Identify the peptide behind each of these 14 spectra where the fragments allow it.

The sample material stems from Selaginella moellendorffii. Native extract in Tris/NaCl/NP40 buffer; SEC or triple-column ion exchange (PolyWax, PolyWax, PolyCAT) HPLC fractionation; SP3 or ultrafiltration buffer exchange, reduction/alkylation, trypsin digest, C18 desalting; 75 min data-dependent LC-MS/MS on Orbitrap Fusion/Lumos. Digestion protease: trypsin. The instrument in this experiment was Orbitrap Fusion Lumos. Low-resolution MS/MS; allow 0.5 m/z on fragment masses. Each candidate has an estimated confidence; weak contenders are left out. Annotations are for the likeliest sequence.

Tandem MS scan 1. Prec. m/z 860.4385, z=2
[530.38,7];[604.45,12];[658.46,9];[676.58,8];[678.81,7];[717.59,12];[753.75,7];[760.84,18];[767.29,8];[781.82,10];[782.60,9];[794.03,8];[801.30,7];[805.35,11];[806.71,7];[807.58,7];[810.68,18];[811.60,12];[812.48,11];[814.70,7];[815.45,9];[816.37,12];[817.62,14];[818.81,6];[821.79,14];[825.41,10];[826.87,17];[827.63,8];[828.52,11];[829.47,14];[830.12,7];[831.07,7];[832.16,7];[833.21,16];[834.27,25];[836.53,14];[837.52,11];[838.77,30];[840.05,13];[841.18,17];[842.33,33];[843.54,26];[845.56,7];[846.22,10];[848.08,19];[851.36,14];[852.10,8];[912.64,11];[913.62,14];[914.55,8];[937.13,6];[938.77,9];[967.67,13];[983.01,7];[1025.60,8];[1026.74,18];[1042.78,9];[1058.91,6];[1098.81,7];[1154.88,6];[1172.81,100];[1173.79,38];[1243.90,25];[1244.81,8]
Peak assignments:
b5-18 530.38
y6 753.75
y13^2 760.84
y8 938.77
b9 967.67
y10-18 1154.88
y10 1172.81
y10 isotope 1173.79
y11 1243.90
y11 isotope 1244.81
Rank 1: VTYIAPHGQYSLQDK [0.99]
Mods: none; Explained intensity: 27%; Cleavages seen: 5 of 14; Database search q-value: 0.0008; Source protein: V-type proton ATPase catalytic subunit A (SELMODRAFT_169650, D8RAI7); Position in protein: 173-187

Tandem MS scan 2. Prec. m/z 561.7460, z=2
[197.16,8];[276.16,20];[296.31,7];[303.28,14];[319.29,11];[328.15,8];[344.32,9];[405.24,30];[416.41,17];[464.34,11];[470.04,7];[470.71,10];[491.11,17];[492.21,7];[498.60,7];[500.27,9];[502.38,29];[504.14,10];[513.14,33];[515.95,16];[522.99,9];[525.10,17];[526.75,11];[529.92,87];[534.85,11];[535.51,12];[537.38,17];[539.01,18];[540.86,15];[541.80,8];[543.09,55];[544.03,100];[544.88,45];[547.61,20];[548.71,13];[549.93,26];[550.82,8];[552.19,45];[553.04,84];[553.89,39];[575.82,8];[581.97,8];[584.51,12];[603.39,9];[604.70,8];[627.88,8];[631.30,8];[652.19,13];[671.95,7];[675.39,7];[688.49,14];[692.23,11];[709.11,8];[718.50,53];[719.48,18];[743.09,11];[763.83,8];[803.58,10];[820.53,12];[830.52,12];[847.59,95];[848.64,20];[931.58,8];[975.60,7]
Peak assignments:
b2 276.16
y2 303.28
b3 405.24
y4 502.38
precursor-18^2 553.04
b5-18 603.39
y5 631.30
b6-17 675.39
b6 692.23
y6 718.50
y6 isotope 719.48
b7 820.53
y7 847.59
y7 isotope 848.64
b8-17 931.58
y8 975.60
Rank 1: M(+15.99)QESEAQQR [0.99]
Mods: oxidation on M1; Explained intensity: 33%; Cleavages seen: 7 of 8; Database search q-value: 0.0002

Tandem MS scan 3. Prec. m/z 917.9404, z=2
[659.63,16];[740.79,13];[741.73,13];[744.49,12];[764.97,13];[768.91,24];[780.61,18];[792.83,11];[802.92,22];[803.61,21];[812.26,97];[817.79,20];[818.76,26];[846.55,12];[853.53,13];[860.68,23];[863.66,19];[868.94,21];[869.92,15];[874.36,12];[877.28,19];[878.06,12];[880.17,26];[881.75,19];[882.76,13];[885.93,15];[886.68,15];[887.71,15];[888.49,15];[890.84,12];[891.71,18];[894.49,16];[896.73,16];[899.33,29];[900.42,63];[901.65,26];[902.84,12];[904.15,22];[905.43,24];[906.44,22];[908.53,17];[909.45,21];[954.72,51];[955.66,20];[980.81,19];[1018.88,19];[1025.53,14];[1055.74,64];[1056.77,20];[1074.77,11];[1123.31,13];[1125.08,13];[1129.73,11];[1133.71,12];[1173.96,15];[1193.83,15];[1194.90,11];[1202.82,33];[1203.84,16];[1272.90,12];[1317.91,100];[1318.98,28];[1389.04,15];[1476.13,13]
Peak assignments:
y6 744.49
b6 780.61
y13^2 812.26
b7-18 863.66
b7 881.75
b7 isotope 882.76
y8 954.72
y8 isotope 955.66
y9 1055.74
y9 isotope 1056.77
y10 1202.82
y10 isotope 1203.84
Rank 1: IVFSWM(+15.99)TPLM(+15.99)ETGYK [0.99]
Mods: oxidation on M6 and oxidation on M10; Explained intensity: 27%; Cleavages seen: 5 of 14; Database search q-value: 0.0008

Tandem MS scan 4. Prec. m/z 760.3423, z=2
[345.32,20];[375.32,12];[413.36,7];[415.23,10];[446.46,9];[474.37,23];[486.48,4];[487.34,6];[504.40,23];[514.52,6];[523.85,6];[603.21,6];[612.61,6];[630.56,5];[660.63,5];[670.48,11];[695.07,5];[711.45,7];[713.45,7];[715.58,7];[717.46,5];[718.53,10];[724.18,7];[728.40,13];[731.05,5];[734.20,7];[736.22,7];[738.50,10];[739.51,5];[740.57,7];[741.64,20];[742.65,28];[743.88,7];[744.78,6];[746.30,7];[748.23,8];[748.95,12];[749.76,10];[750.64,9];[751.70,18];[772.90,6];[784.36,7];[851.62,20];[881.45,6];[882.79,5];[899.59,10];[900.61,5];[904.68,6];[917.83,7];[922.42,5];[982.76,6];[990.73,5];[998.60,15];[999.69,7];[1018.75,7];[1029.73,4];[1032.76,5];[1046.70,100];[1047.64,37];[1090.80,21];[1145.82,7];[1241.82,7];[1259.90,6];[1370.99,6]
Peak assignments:
a5 474.37
y4-17 487.34
y4 504.40
y5 603.21
y6 718.53
b8-18 784.36
b10-18 998.60
b10-18 isotope 999.69
Rank 1: EPSSTNDADVKDEL [0.99]
Mods: none; Explained intensity: 14%; Cleavages seen: 3 of 13; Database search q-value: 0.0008; Source protein: Glycosyltransferase in CAZY family GT24 (GT24A1, D8T892); Position in protein: 1601-1614

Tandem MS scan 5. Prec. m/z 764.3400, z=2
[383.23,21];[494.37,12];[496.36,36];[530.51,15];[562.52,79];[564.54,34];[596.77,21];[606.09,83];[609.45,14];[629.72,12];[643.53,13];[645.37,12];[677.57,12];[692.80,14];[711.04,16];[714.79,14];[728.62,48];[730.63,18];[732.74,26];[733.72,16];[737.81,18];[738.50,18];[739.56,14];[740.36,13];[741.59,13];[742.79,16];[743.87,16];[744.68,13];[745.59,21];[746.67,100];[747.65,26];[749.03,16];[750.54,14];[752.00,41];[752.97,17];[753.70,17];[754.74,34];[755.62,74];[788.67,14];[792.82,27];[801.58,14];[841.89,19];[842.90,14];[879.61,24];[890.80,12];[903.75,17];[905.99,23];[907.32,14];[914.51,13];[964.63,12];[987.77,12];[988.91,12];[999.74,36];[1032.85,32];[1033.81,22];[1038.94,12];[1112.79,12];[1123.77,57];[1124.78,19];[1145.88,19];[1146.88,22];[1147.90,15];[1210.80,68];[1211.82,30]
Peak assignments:
y9^2 562.52
y4 564.54
y10^2 606.09
y5 677.57
precursor-18^2 755.62
y7 879.61
b8 964.63
y9 1123.77
y9 isotope 1124.78
y10 1210.80
y10 isotope 1211.82
Rank 1: WMSPM(+15.99)SDIFQNR [0.99]
Mods: oxidation on M5; Explained intensity: 31%; Cleavages seen: 5 of 11; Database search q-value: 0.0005

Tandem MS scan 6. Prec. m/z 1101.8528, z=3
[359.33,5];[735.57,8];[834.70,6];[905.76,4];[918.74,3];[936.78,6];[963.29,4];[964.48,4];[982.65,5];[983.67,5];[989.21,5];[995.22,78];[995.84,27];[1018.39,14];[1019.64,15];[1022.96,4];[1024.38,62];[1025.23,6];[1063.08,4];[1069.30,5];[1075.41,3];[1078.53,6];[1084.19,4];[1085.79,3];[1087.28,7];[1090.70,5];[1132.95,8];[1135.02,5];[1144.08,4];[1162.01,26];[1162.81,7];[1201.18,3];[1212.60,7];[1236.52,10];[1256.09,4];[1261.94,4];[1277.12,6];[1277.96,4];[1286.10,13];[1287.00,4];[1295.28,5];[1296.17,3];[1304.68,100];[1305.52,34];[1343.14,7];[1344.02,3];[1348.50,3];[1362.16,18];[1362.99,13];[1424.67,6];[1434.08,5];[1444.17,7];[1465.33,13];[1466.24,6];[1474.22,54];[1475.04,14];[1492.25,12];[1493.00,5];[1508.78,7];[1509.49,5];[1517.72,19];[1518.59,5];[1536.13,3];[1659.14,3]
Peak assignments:
b9-18 964.48
y28^3 995.22
y10 1078.53
y22^2 1162.01
b29^2 1508.78
Rank 1: SFSPYDPSTPTSTVQFDHSGSYLALAGSDIR [0.60]

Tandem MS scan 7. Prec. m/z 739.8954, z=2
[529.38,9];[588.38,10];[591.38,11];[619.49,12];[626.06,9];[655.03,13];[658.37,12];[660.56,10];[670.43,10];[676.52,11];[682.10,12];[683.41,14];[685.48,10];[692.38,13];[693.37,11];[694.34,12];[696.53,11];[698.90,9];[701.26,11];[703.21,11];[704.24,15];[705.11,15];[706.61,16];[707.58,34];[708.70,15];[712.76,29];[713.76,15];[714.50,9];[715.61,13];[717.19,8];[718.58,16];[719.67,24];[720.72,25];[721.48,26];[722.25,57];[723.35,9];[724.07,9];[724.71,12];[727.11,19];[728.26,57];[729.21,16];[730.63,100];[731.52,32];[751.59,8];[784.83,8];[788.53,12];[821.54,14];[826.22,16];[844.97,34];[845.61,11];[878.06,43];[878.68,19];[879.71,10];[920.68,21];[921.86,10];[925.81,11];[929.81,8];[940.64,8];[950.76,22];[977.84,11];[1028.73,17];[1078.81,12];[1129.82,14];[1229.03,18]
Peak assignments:
precursor-18^2 730.63
b8 920.68
b8 isotope 921.86
y8 929.81
y9 1028.73
y10 1129.82
Rank 1: HLVTVELQPDAEK [0.70]

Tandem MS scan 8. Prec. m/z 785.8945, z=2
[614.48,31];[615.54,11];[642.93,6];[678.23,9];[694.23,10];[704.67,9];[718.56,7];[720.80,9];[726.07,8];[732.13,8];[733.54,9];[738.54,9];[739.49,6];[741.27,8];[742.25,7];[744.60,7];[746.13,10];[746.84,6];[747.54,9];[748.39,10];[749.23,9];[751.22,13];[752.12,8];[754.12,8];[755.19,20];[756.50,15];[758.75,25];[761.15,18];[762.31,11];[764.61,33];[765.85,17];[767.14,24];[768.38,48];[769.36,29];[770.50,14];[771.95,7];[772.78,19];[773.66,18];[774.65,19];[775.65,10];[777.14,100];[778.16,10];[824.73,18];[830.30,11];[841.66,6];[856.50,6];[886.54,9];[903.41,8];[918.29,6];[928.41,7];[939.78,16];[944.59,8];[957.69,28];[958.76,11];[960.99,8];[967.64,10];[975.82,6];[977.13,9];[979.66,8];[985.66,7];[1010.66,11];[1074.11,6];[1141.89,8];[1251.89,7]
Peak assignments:
y6 614.48
y6 isotope 615.54
y15^2 720.80
b8 747.54
precursor-18^2 777.14
y8 824.73
y9 939.78
b10 957.69
b10 isotope 958.76
y10 1010.66
Rank 1: MEGATAADPIPPVSSK [0.90]
Mods: none; Explained intensity: 28%; Cleavages seen: 5 of 15; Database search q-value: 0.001; Source protein: Uncharacterized protein (SELMODRAFT_427248, D8SZ04); Position in protein: 1-16

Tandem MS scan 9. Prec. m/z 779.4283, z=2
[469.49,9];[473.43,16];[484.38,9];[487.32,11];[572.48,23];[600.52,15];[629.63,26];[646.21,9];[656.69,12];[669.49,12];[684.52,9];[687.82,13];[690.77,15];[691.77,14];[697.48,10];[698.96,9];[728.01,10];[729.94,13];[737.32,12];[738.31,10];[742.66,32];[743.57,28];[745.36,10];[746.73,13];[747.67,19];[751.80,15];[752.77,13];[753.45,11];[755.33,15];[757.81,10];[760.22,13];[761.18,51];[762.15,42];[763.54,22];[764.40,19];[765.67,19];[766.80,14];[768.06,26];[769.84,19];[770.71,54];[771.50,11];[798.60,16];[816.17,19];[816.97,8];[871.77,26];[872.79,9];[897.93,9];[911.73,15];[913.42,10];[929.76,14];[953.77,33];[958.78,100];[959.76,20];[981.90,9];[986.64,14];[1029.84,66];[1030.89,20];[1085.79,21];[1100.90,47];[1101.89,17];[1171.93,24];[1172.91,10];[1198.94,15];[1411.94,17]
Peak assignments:
y5 473.43
a7 or y6 572.48
b7 600.52
y7 629.63
b8-18 669.49
y8 742.66
precursor-18^2 770.71
b9-18 798.60
y9 871.77
y9 isotope 872.79
b10-18 911.73
b10 929.76
y10 958.78
y10 isotope 959.76
b11 986.64
y11 1029.84
y11 isotope 1030.89
b12 1085.79
y12 1100.90
y12 isotope 1101.89
y13 1171.93
y13 isotope 1172.91
b13 1198.94
b16 1411.94
Rank 1: IGSEAAASELGVIGGVK [0.99]
Mods: none; Explained intensity: 50%; Cleavages seen: 11 of 16; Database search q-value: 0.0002; Source protein: Peroxin/Ferlin domain-containing protein (SELMODRAFT_447723, D8T1T1); Position in protein: 2728-2744

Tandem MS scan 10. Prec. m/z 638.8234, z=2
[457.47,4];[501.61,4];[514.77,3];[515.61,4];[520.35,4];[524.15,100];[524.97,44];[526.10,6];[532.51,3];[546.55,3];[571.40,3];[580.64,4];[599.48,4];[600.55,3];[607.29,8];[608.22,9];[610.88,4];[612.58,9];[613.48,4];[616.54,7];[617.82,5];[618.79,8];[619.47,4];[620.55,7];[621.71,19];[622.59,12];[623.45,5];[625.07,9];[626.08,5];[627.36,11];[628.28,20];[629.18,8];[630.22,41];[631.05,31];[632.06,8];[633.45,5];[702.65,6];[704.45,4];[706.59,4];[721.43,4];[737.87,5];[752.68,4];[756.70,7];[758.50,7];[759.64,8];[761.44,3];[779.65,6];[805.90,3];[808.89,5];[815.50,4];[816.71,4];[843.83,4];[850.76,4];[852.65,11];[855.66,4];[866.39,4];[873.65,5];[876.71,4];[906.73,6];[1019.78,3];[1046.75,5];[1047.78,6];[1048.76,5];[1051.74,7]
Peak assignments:
y10^2 524.15
a7 628.28
precursor-18^2 630.22
y7-18 761.44
Rank 1: MVPVATGDM(+15.99)ALR [0.85]
Mods: oxidation on M9; Explained intensity: 29%; Cleavages seen: 1 of 11; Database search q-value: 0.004

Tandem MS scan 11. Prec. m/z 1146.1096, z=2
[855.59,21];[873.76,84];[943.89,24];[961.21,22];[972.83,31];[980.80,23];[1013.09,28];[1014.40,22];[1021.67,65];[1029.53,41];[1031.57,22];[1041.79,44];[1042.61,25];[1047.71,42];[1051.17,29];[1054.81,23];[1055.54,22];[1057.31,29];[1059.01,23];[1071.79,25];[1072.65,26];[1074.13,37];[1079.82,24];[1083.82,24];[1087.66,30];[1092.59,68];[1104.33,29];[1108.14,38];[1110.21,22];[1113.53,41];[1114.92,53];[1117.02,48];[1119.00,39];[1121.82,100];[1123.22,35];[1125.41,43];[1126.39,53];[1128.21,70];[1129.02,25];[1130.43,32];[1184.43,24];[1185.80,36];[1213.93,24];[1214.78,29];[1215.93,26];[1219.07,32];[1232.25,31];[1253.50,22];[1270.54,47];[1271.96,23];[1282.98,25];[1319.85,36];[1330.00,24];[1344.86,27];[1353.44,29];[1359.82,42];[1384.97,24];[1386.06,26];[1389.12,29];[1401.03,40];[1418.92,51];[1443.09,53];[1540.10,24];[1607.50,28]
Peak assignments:
y8-18 855.59
y8 873.76
y9 972.83
b10 1021.67
b13 1319.85
y13 1386.06
b14 1418.92
y14 1443.09
Rank 1: TVLSAFTEGDLNAVGELNSLIK [0.60]

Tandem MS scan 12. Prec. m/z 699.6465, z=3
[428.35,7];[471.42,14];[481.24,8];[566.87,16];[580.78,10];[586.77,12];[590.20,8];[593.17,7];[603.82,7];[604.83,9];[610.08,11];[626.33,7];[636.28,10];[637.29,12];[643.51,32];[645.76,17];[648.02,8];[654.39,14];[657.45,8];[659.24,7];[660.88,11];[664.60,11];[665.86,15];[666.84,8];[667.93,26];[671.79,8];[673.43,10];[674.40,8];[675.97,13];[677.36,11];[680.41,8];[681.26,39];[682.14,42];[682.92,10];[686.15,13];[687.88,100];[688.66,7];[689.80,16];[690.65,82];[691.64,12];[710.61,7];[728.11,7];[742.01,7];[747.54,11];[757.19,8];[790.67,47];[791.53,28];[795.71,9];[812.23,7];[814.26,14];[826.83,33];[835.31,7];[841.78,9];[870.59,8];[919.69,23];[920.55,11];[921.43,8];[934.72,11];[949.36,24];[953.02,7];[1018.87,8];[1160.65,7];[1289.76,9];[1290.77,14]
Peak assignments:
b5-18 428.35
y4 471.42
b11^2 590.20
y11^2 636.28
y6 643.51
b12^2 654.39
b7 680.41
b13^2 728.11
b14-18^2 747.54
y7 790.67
y7 isotope 791.53
b15^2 814.26
y14^2 826.83
y8 919.69
y8 isotope 920.55
y17^2 949.36
y9 1018.87
b11-18 1160.65
Rank 1: EASGTAYM(+15.99)HDVEFGDPVQK [0.99]
Mods: oxidation on M8; Explained intensity: 31%; Cleavages seen: 9 of 18; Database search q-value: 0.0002

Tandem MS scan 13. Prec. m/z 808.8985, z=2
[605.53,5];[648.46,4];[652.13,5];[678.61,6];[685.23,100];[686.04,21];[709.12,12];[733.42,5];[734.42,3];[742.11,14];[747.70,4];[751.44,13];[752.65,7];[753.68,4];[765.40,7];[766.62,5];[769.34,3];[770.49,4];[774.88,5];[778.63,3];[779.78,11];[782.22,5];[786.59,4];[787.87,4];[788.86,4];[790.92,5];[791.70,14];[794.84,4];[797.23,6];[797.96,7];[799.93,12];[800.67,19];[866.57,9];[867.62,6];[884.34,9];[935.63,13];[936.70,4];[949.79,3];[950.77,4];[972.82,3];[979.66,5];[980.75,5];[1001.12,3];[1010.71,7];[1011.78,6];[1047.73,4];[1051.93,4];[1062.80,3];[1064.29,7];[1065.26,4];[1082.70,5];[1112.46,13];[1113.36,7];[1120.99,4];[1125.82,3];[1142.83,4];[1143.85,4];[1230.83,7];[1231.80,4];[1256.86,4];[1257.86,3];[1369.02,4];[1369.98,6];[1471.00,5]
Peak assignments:
y6 678.61
y12^2 685.23
b6-18 733.42
b6 751.44
y7 765.40
precursor-18^2 799.93
y8 866.57
y8 isotope 867.62
y9 979.66
b11 1256.86
b11 isotope 1257.86
Rank 1: FTPEYLTSM(+15.99)GLDVK [0.99]
Mods: oxidation on M9; Explained intensity: 34%; Cleavages seen: 6 of 13; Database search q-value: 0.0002; Source protein: Sugar phosphate transporter domain-containing protein (SELMODRAFT_162759, D8RM66); Position in protein: 208-221

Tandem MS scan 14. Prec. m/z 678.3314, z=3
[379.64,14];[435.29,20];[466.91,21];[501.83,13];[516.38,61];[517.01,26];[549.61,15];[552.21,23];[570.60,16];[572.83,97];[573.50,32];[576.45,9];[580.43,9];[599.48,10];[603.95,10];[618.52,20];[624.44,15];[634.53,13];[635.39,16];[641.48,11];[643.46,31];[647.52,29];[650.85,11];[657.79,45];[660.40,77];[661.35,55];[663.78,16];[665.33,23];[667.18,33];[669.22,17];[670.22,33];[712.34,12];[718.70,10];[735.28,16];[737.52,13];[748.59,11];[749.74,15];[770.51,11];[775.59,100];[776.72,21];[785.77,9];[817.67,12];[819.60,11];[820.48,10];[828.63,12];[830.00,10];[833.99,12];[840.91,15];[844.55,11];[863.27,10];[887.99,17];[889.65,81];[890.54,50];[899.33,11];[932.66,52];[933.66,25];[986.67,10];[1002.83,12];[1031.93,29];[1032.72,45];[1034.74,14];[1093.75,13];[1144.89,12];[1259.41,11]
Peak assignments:
y3 435.29
b8^2 466.91
b9^2 516.38
y4 549.61
b10^2 572.83
y11^2 643.46
b6 748.59
y6 775.59
y6 isotope 776.72
b7 819.60
y7 889.65
y7 isotope 890.54
b8 932.66
b8 isotope 933.66
y8 1002.83
b10 1144.89
Rank 1: M(+15.99)DADLWALVLNPENPYR [0.99]
Mods: oxidation on M1; Explained intensity: 41%; Cleavages seen: 8 of 16; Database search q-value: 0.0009